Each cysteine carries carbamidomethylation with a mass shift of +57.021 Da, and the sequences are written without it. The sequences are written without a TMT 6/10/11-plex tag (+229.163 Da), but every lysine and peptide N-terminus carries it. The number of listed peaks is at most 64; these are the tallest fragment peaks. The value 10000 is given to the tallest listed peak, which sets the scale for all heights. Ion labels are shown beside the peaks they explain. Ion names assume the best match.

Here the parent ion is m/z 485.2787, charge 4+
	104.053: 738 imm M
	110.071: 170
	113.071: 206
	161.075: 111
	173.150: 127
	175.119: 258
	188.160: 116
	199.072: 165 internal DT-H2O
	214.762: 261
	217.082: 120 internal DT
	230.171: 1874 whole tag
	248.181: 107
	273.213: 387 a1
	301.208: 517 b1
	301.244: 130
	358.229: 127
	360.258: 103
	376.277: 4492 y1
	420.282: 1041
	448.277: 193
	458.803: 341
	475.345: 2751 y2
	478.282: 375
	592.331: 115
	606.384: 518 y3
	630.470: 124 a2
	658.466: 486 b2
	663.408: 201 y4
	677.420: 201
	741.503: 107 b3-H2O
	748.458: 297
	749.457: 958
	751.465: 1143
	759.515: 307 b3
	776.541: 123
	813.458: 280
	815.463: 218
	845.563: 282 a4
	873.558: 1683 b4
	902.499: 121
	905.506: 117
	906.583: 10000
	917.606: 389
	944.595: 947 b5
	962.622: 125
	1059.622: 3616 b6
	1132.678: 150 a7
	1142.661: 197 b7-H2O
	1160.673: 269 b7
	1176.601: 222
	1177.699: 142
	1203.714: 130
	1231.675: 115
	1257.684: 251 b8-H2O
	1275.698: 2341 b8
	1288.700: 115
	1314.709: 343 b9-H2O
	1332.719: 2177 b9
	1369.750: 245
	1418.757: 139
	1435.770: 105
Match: AKTNADTDGMVK
Probability: 99%
Not ruled out: none
Theoretical neutral mass: 1937.0860 Da; Matched intensity: 57%; Bonds covered: 11 of 11; Source protein: Dihydrolipoyl dehydrogenase, mitochondrial (DLD, P09622); Position in protein: 429-440

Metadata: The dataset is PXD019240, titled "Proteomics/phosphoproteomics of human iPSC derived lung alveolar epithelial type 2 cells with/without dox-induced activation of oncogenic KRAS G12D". The specimen is from Homo sapiens. Recorded for this sample: strain: iPSC line with NKX2-1 GFP and SFTPC tdTomato reporters; material: iPSC-derived alveolar epithelial type 2 cells; genotype: doxycycline-inducible KRAS G12D in AAVS1; extract: whole proteome; tmt mix: doxycycline vs vehicle. Protease for the digest: trypsin. The experiment used Q Exactive HF-X as its mass spectrometer. Multiply charged fragments may be listed at their singly charged m/z, since the data were charge-deconvoluted.